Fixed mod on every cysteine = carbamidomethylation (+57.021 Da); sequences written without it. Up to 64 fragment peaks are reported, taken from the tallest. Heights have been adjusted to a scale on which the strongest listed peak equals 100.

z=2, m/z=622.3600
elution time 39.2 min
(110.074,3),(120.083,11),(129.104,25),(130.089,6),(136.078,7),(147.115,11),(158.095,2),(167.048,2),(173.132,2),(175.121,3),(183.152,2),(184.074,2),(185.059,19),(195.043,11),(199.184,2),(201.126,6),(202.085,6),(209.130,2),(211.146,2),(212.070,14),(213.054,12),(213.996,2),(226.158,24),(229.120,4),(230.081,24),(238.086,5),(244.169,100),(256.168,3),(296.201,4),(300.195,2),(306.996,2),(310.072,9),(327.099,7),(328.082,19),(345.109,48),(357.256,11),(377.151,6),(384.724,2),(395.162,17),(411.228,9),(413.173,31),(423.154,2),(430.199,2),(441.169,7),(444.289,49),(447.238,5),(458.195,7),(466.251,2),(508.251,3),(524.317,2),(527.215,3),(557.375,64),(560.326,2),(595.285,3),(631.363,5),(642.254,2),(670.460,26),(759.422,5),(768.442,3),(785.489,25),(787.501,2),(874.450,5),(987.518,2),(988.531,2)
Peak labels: 147.115 y1 +K; 244.169 y2 +P; 357.256 y3 +I; 444.289 y4 +S; 557.375 y5 +I; 670.460 y6 +L; 785.489 y7 +D; 129.104 y1-H2O; 130.089 y1-NH3; 226.158 y2-H2O; 173.132 int. IS-CO; 183.152 int. IP-CO; 201.126 int. IS; 211.146 int. IP; 229.120 int. DL
Top candidate: [Acetyl]-KKCDLISIPK, 98%
Mods: acetylation on the N-terminus
Chemical formula: C55H98N14O16S
Monoisotopic mass: 1242.7006 Da
Error: +3.9 ppm
Intensity explained: 51%
Cleavages seen: 7 of 9
Source protein: Coronin-1C (CORO1C, Q9ULV4)
Location: 418-427
Protein's organism: Homo sapiens
Observed mass: 1242.705 Da
Residues whose order the peaks leave open: K1-C3

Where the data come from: Sample species: Homo sapiens. Tandem mass spectra were obtained by HCD.